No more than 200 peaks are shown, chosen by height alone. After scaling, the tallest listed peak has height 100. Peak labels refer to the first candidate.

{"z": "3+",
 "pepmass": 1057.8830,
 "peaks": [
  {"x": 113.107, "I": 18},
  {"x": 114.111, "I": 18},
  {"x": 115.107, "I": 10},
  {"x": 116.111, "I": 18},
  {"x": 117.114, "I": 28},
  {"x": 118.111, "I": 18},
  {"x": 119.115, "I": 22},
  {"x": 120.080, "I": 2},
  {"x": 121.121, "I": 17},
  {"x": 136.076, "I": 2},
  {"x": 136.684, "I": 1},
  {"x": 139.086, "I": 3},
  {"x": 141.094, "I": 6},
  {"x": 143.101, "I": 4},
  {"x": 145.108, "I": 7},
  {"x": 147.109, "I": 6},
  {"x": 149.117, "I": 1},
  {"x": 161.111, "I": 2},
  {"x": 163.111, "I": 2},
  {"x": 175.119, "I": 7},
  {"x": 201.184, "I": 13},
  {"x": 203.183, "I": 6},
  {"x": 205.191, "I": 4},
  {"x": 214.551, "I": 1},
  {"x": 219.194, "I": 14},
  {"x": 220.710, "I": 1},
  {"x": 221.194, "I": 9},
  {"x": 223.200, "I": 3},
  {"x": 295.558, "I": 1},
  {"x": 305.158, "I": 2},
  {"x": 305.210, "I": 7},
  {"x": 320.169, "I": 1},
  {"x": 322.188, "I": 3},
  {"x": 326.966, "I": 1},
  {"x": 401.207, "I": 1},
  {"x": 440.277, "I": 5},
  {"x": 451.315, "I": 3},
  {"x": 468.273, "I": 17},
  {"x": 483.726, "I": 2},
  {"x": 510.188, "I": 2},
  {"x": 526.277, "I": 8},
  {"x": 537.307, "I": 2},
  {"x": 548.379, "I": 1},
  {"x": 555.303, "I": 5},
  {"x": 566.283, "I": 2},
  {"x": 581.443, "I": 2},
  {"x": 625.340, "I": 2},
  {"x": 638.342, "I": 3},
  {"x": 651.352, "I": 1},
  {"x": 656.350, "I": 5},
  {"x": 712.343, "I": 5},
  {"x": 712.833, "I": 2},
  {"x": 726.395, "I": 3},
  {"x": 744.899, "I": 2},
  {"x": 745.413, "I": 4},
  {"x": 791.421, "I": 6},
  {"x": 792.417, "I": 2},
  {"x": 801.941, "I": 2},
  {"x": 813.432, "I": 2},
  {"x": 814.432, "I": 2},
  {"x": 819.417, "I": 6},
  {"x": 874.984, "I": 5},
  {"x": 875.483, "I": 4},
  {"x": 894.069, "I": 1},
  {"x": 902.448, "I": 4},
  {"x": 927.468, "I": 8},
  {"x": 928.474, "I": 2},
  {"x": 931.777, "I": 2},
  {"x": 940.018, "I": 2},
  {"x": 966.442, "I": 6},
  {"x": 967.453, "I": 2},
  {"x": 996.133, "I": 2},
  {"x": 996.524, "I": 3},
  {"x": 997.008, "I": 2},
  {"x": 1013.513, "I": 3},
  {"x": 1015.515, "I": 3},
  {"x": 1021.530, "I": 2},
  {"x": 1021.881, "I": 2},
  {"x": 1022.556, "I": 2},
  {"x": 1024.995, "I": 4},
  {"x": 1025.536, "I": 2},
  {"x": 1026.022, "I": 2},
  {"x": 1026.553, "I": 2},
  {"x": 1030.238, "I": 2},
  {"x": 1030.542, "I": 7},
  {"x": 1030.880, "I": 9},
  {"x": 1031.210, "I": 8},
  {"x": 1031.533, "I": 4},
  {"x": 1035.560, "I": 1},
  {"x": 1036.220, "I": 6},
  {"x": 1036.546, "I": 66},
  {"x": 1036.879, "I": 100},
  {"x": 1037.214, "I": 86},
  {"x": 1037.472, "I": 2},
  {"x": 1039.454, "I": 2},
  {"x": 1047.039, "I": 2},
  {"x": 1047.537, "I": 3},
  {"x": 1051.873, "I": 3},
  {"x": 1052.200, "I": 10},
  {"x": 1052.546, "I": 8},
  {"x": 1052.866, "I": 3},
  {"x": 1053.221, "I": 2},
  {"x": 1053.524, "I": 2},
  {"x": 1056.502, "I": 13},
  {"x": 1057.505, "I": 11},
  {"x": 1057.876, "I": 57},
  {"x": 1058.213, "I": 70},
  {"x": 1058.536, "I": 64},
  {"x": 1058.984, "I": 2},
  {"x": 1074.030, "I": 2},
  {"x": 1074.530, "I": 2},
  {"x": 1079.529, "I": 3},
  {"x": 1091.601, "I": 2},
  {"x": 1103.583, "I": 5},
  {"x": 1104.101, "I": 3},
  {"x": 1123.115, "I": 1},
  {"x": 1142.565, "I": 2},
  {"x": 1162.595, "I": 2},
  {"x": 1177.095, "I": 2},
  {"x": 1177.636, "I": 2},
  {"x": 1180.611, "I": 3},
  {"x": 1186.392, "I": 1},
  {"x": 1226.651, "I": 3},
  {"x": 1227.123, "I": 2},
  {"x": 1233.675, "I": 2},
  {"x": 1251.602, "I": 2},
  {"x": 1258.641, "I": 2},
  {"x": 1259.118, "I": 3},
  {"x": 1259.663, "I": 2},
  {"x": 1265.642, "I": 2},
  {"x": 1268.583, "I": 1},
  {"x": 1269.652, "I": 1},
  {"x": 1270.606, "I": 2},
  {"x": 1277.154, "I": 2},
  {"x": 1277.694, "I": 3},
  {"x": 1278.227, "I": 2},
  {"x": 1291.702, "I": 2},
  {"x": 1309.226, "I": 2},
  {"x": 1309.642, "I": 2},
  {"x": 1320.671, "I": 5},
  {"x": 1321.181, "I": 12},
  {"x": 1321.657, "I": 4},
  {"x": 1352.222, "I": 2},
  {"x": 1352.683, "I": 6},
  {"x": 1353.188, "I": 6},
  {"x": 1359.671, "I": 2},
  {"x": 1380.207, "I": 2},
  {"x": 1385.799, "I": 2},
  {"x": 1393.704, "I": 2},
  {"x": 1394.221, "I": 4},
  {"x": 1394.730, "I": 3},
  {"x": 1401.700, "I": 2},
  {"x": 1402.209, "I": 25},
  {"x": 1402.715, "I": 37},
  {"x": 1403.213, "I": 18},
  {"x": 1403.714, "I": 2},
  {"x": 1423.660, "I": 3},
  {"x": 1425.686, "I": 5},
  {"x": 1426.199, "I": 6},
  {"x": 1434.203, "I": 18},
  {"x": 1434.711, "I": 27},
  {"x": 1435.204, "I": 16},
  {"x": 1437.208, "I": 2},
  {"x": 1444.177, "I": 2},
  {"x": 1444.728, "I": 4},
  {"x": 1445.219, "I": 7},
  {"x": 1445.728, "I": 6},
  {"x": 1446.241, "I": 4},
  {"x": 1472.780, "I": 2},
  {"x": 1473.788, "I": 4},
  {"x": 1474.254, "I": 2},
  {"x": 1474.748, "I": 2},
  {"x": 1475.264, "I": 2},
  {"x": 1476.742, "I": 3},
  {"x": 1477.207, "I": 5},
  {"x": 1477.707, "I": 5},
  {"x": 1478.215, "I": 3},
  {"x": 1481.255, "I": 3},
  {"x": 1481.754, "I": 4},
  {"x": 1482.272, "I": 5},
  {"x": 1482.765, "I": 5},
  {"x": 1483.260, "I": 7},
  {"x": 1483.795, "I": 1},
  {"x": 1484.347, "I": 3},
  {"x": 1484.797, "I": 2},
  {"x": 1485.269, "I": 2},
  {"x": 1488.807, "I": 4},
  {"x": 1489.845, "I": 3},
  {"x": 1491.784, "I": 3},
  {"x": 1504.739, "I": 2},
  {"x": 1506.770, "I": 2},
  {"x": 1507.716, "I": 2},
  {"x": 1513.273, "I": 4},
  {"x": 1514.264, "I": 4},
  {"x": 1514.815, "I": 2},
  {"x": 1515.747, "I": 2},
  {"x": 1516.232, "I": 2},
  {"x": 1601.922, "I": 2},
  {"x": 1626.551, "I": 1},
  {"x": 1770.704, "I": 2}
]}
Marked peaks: y1 +R = 175.12 | y2 +F = 322.19 | y4 +GF = 526.28 | y5 +V = 625.34 | y6 +T = 726.40 | y7 +S = 813.43 | y8 +N = 927.47 | y10 +K(itraq8)E = 1488.81 | y10++ = 744.90 | y11 +L = 1601.92 | y12++ +F = 874.98 | y14++ +NE = 996.52 | y15++ +T = 1047.04 | y16++ +L = 1103.58 | y17++ +M(ox) = 1177.10 | y18++ +Y = 1258.64 | y20++ +ST = 1352.68 | b1 +(itraq8)-Y = 468.27 | b2 +S = 555.30 | b3 +T = 656.35 | b4 +Y = 819.42 | b5 +M(ox) = 966.44 | b6 +L = 1079.53 | b9 +TNE = 1423.66 | y2-NH3 = 305.16 | y20-CH4SO++ = 1320.67 | b3-H2O = 638.34 | b5-CH4SO = 902.45 | b9-CH4SO = 1359.67 | b16-NH3++ = 1265.64 | a1 = 440.28 | a4 = 791.42 | parent-CH4SO+++ = 1036.55 | parent-H2O+++ = 1051.87 | parent-NH3+++ = 1052.20 | parent+++ = 1057.88 | imm. Y = 136.08 | tag ion = 305.21 | reporter ion = 113.11 | reporter ion = 114.11 | reporter ion = 115.11 | reporter ion = 116.11 | reporter ion = 117.11 | reporter ion = 118.11 | reporter ion = 119.12 | reporter ion = 121.12 | y12++ 13C = 875.48 | y8 13C = 928.47 | b5 13C = 967.45 | parent-CH4SO+++ 13C = 1036.88 | parent-CH4SO+++ 13C2 = 1037.21 | y15++ 13C = 1047.54 | parent+++ 13C = 1058.21 | y20-CH4SO++ 13C = 1321.18 | y20++ 13C = 1353.19
Putative peptide: (itraq8)-YSTYM(ox)LTNEFLK(itraq8)ENSTVGFFR (99%)
Modifications: an iTRAQ 8-plex tag on the N-terminus, oxidation on M5 and an iTRAQ 8-plex tag on K12
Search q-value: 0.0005
Protein match: Cytochrome c oxidase subunit 2 (cox2, F1DGM7)
Residues whose order the peaks leave open: N8-E9, K12-E13, G18-F19

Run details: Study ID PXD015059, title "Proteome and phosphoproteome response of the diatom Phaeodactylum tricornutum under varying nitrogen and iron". Species: Phaeodactylum tricornutum. The sample: material: cells. Protease for the digest: trypsin. Instrument used: LTQ Orbitrap Velos.